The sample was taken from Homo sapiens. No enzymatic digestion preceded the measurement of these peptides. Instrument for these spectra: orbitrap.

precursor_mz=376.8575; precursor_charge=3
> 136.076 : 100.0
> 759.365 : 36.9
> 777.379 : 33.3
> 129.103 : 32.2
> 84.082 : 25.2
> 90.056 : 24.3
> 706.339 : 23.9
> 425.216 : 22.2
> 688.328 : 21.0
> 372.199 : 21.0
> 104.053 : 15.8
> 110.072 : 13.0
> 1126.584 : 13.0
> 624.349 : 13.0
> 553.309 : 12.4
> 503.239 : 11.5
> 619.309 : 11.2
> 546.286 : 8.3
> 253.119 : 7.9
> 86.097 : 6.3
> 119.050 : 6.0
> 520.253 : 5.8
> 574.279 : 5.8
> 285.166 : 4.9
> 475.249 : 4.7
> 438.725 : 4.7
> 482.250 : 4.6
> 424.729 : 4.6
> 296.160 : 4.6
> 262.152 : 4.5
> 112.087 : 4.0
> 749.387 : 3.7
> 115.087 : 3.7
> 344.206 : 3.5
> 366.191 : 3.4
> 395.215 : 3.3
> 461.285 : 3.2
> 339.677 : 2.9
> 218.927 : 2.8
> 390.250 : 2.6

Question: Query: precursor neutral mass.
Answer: 1127.551 Da; that is (m/z − 1.00728) times 3.

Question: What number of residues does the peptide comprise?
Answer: A total of 10 residues.

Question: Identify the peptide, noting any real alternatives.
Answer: RTHSHSAVYA
P(correct): 0.99

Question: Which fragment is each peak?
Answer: y1 at 90.056 | y2 at 253.119 | b3 at 395.215 | b4 at 482.250 | b5 at 619.309 | b6 at 706.339 | b7 at 777.379 | b8(2+) at 438.725 | b9(2+) at 520.253 | b6-H2O at 688.328 | b7-H2O at 759.365 | a7 at 749.387 | Imm-H at 110.072 | Imm-R-NH3 at 112.087 | Imm-Y at 136.076

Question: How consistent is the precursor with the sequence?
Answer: That is an error of +3.1 ppm, since the calculated m/z is 376.8563.

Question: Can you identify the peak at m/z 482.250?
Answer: mz=482.250; ion=b4; description=the first 4 residues (RTHS), charge 1+

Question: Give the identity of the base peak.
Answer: The identity of the m/z 136.076 peak is Imm-Y: the immonium ion of tyrosine.

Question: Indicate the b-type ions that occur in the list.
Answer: b3, b4, b5, b6, b7, b8 and b9.